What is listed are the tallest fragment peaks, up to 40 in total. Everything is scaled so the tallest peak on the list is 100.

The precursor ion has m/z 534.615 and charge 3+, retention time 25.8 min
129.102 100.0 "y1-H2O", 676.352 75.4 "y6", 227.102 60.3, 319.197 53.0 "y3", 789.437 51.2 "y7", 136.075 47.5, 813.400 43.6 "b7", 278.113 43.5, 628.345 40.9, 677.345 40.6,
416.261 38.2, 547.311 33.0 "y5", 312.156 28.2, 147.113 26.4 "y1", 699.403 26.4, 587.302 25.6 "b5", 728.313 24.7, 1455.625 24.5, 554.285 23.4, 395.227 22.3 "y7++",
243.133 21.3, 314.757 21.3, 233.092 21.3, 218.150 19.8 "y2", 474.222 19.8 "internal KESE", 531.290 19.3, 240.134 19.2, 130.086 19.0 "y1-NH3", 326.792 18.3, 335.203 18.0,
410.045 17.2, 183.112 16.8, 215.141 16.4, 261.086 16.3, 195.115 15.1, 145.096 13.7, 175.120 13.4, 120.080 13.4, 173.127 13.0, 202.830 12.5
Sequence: LKESEPEIEEVTAK
Est. probability: 99%
Other possibilities: n/a
Calculated monoisotopic mass: 1600.8196 Da; Share of listed intensity explained: 42%; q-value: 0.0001; From protein: Uncharacterized protein LOC103505958 (LOC103505958, A0A1S3CVH1); Taxon: Diaphorina citri; Neutral mass: 1600.823 Da; Order taken from the database: L1-E5, P6-E7, E10-V11

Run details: Species of origin: Diaphorina citri. The study compares protein profiles of blue and non-blue (gray and yellow) color morphs of the Asian citrus psyllid, which differ in flight capacity and in how efficiently they transmit the Huanglongbing-associated bacterium. It also asks how infection with that bacterium changes the abundance of immunity-related proteins in each morph. Proteins were digested with trypsin. The peptides were measured on Q Exactive.